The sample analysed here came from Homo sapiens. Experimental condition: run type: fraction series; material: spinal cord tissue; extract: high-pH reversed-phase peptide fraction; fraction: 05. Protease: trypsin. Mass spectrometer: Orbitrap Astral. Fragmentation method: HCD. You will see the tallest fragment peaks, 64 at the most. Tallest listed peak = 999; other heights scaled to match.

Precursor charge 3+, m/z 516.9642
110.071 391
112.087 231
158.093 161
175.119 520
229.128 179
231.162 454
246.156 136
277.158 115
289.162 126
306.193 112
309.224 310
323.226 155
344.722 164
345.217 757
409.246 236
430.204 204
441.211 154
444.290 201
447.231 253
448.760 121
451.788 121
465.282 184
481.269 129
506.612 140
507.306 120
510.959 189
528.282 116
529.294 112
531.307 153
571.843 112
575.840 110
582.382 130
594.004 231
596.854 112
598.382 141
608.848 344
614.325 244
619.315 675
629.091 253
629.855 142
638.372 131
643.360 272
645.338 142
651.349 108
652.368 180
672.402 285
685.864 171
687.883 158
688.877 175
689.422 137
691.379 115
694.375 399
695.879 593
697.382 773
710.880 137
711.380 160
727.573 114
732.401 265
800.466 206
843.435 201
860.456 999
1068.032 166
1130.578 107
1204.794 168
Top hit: (+304.21)-RLDQLTANSAR
Estimated confidence: firm, 99%
Modifications: a TMTpro tag on the N-terminus
Elemental formula: C58[13C]7H114N20[15N]2O21
Calculated monoisotopic mass: 1547.8704 Da
Precursor error: +0.2 ppm
Bonds covered: 8 of 10
Protein: Glial fibrillary acidic protein (GFAP, P14136)
Position in protein: 126-136
Peptide ends: one end was not made by the enzyme
Matched peaks: y_1 (175.119), y_2 (246.156), y_4 (447.231), y_6 (619.315), y_7 (732.401), y_8 (860.456), b_1^2 (231.162), b_3 (689.422), b_3^2 (345.217), b_4^2 (409.246), b_8^2 (608.848), b_9^2 (652.368), b_10^2 (687.883), y_1-NH3 (158.093), y_2-NH3 (229.128), y_4-NH3 (430.204), y_8-NH3 (843.435), b_3-NH3 (672.402), b_6-H2O^2 (507.306), b_9-H2O^2 (643.360), precursor-H2O^3 (510.959), imm. R-NH3 (112.087)